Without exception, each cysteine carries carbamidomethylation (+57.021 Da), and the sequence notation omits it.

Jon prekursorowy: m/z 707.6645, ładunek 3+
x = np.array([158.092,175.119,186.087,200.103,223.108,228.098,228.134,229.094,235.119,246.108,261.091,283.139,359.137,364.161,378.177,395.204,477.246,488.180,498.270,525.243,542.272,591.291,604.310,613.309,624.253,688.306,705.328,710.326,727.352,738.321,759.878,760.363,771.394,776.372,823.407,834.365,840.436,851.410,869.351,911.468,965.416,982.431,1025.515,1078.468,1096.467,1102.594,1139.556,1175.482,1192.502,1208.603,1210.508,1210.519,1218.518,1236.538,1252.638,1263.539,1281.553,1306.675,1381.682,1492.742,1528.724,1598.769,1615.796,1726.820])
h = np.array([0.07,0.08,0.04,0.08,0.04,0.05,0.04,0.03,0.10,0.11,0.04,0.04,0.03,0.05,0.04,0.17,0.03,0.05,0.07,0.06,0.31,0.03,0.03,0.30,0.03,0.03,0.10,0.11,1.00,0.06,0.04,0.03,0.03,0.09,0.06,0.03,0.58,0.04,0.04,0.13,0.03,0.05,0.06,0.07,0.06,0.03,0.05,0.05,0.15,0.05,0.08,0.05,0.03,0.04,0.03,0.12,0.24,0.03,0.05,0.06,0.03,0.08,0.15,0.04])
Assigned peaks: 175.119 -> y1 +R | 395.204 -> y3 +GY | 542.272 -> y4 +F | 613.309 -> y5 +A | 727.352 -> y6 +N | 840.436 -> y7 +L | 911.468 -> y8 +A | 1025.515 -> y9 +N | 1139.556 -> y10 +N | 1252.638 -> y11 +L | 1381.682 -> y12 +E | 759.878 -> y13++ +H | 1615.796 -> y14 +P | 246.108 -> b3 +SGT | 869.351 -> b8 | 982.431 -> b9 +L | 1096.467 -> b10 +N | 1210.519 -> b11 +N | 1281.553 -> b12 +A | 158.092 -> y1-NH3 | 378.177 -> y3-NH3 | 525.243 -> y4-NH3 | 710.326 -> y6-NH3 | 823.407 -> y7-NH3 | 1598.769 -> y14-NH3 | 228.098 -> b3-H2O | 359.137 -> b4-H2O | 488.180 -> b5-H2O | 1078.468 -> b10-H2O | 1192.502 -> b11-H2O | 1263.539 -> b12-H2O | 965.416 -> b18-NH3++ | 186.087 -> internal NA | 228.134 -> internal LN | 229.094 -> internal NN | 235.119 -> internal PH | 261.091 -> internal ME | 364.161 -> internal EPH | 477.246 -> internal PHEL | 591.291 -> internal PHELN | 705.328 -> internal PHELNN
Top hit: SGTMEPHELNNALNAFGYR (near certain)
Chemical formula: C91H137N27O30S | Calculated monoisotopic mass: 2119.9745 Da | Backbone bonds with an ion: 14 of 18 | Stretches of unproven order: S1-T3, M4-E5, G17-Y18

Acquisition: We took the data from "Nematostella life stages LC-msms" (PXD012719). The material is from Nematostella vectensis. Proteins were cut into peptides with trypsin. Data acquired on Q Exactive. Fragment m/z values are singly charged equivalents where a charge could be assigned, and as recorded otherwise.